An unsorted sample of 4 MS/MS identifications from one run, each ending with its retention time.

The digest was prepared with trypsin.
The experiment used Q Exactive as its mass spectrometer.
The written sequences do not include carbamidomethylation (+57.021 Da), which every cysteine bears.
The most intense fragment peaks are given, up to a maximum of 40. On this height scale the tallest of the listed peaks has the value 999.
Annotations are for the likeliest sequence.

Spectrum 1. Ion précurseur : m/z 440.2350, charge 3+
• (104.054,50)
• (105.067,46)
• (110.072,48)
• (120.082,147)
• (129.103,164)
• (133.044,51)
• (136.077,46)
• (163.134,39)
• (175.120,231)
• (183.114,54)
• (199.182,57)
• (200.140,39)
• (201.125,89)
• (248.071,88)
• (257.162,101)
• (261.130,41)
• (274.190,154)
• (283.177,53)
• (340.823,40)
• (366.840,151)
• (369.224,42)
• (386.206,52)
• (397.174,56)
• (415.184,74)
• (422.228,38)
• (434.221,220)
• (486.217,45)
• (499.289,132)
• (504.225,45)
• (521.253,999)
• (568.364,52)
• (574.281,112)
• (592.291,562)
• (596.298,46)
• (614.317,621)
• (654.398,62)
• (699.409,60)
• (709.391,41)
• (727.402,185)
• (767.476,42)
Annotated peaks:
133.044,Imm-C(cam)
175.120,y1
183.114,b2-17
200.140,b2
248.071,int. SC
257.162,y2-17
261.130,y4^2
274.190,y2
386.206,b4
415.184,int. EGLD
434.221,y3
499.289,b5
504.225,y4-17
521.253,y4
574.281,y5-18
592.291,y5
614.317,b6
699.409,a7
709.391,b7-18
727.402,b7
What it could be:
  KAEGLDLASCVR [0.99]
Retention time: 21.0 min

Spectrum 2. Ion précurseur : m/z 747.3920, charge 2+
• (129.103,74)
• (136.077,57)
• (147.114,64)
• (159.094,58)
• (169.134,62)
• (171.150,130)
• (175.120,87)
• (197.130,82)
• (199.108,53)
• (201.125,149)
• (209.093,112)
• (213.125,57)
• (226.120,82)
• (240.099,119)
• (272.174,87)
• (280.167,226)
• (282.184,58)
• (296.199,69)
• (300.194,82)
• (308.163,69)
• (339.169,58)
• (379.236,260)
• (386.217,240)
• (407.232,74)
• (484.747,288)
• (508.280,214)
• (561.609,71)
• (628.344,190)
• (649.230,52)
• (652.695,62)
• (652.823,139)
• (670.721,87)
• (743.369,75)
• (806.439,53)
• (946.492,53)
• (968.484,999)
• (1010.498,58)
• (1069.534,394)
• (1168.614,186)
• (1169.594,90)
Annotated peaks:
169.134,int. PV-28
175.120,y1
197.130,int. PV
199.108,a2
201.125,int. VT
209.093,b2-18
226.120,int. PQ
282.184,int. VVT-18
296.199,int. PVV
300.194,int. VVT
308.163,b3-18
386.217,y4
407.232,b4-18
484.747,y9^2
508.280,b5-18
628.344,y6
743.369,y7
968.484,y9
1069.534,y10
What it could be:
  EPVVTPQDLEGPGR [0.99]
Retention time: 25.1 min

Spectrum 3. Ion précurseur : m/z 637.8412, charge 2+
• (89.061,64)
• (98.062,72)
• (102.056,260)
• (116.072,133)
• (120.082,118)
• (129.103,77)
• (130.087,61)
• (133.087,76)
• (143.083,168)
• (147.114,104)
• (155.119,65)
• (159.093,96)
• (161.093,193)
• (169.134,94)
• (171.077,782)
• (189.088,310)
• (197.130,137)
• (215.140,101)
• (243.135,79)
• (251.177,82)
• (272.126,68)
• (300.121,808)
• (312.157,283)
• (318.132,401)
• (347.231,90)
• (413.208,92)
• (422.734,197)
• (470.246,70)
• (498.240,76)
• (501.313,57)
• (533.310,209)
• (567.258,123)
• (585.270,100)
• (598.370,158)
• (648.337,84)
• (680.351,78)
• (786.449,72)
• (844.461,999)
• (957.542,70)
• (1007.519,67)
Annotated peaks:
102.056,Imm-E
129.103,y1-18
130.087,y1-17
147.114,y1
159.093,Imm-W
161.093,a2
169.134,int. PV-28
171.077,b2-18
189.088,b2
197.130,int. PV
215.140,int. EL-28
243.135,int. EL
300.121,b3-18
312.157,int. PVD
318.132,b3
347.231,y3
413.208,b4-18
422.734,y7^2
498.240,int. PVDW
533.310,y4
585.270,int. PVDWS
648.337,y5
844.461,y7
957.542,y8
What it could be:
  STELPVDWSIK [0.99]
Retention time: 39.0 min

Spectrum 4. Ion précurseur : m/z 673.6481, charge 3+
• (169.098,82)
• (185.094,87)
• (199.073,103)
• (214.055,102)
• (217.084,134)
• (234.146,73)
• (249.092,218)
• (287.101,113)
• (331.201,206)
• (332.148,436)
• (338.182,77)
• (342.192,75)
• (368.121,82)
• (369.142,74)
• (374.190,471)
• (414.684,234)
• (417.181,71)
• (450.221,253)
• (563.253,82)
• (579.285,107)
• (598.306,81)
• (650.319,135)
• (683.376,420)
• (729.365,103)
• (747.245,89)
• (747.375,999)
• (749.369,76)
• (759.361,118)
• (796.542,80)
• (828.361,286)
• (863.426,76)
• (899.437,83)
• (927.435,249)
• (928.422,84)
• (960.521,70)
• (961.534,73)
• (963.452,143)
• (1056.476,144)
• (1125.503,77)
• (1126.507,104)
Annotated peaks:
169.098,int. PA
185.094,b2-64
199.073,int. ES-18
217.084,int. ES
234.146,y2
249.092,b2
331.201,y3
342.192,y7-64^2
368.121,int. HDD
374.190,y7^2
414.684,b7^2
417.181,int. PAM[+15.9949]T
563.253,b10-18^2
579.285,y5
598.306,b5
650.319,y6
683.376,y7-64
729.365,y7-18
747.375,y7
828.361,b7
863.426,b8-64
899.437,a8
927.435,b8
963.452,y9
1056.476,b9
1125.503,b10-18
1126.507,b10-18 13C
What it could be:
  TM[+15.9949]IVHDDVESEPAM[+15.9949]TPSK [0.99]
Retention time: 15.2 min